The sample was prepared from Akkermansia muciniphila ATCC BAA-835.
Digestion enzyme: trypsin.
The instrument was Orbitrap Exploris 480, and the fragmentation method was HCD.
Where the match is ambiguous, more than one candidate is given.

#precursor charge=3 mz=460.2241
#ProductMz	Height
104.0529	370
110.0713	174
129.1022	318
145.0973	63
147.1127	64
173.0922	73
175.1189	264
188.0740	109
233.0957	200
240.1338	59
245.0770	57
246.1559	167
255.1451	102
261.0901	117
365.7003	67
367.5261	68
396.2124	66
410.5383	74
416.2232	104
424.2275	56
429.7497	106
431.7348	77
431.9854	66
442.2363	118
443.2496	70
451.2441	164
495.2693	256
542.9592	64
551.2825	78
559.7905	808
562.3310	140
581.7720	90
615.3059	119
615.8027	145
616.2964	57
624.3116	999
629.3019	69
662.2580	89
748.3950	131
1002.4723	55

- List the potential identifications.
  MEEMKARQEAR
P(correct): 99%

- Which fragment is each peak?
  immonium M = 104.0529; y1 = 175.1189; a2 = 233.0957; y2 = 246.1559; b2 = 261.0901; y6^2+ = 365.7003; y7^2+ = 429.7497; y8^2+ = 495.2693; y9-NH3^2+ = 551.2825; y9^2+ = 559.7905; y10-H2O^2+ = 615.3059; y10-NH3^2+ = 615.8027; y10^2+ = 624.3116

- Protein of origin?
  EF hand (AMLFYP55_00593, A0A6N2TU16), residues 152 to 162 (shared; other genes: 3).